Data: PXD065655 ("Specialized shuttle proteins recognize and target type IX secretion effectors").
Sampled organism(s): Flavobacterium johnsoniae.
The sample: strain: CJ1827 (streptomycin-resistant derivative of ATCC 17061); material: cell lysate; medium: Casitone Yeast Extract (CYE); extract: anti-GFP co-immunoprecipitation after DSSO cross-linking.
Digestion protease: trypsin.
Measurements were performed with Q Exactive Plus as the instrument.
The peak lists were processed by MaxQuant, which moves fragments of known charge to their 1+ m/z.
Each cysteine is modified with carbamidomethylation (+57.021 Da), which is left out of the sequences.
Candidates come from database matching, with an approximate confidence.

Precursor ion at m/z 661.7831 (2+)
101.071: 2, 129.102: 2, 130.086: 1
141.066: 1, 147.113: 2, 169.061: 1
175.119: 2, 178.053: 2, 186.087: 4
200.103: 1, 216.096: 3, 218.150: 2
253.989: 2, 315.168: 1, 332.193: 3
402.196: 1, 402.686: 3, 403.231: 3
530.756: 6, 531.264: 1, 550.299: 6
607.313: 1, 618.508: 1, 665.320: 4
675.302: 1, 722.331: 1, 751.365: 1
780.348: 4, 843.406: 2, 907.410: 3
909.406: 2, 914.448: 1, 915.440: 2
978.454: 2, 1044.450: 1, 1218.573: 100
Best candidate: ANNNEDN(deam)FANAK
Match confidence: 99%
PTMs: deamidation on N7
Monoisotopic mass: 1321.5535 Da
Precursor mass error: -1.4 ppm
Protein's organism: Flavobacterium johnsoniae
Fragment ions:
y1-H2O: 129.102
y1-NH3: 130.086
y1: 147.113
b2-NH3: 169.061
b2: 186.087
y2: 218.150
y3-NH3: 315.168
y3: 332.193
y4: 403.231
y5: 550.299
y6: 665.320
y7: 780.348
y8: 909.406